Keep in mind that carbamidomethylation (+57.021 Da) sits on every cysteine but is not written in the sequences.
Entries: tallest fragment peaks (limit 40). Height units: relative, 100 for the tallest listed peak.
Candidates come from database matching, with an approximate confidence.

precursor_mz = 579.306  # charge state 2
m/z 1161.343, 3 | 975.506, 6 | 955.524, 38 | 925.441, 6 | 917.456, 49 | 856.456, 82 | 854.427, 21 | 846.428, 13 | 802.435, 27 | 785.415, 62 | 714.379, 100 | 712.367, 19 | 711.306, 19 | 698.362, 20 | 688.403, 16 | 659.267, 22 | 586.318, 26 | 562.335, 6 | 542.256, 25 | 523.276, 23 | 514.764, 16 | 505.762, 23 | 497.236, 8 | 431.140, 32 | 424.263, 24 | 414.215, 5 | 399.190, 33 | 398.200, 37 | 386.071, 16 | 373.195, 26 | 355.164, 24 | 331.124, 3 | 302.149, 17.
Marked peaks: y6 at 586.318, y8 +GA at 714.379, y9 +A at 785.415, y10 +A at 856.456, y11 +V at 955.524, b3 +AMV at 302.149, b4 +A at 373.195
First choice: AMVAAGAAAAEPK
Probability correct: 0.90
Alternative assignments: -
Elemental formula: C49H84N14O16S
Calculated monoisotopic mass: 1156.5910 Da
Intensity explained: 41%
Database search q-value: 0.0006
Protein: Thioredoxin domain-containing protein (CHLRE_17g732850v5, A0A2K3CR47)
Taxon: Chlamydomonas reinhardtii
Observed mass: 1156.597 Da

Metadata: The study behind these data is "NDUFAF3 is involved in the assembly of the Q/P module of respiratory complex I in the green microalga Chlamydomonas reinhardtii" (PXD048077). The sample material stems from Chlamydomonas reinhardtii. Conditions of this sample: material: purified mitochondria; extract: immunoprecipitation eluate. The enzyme used for digestion was trypsin. The mass spectrometer was Q Exactive.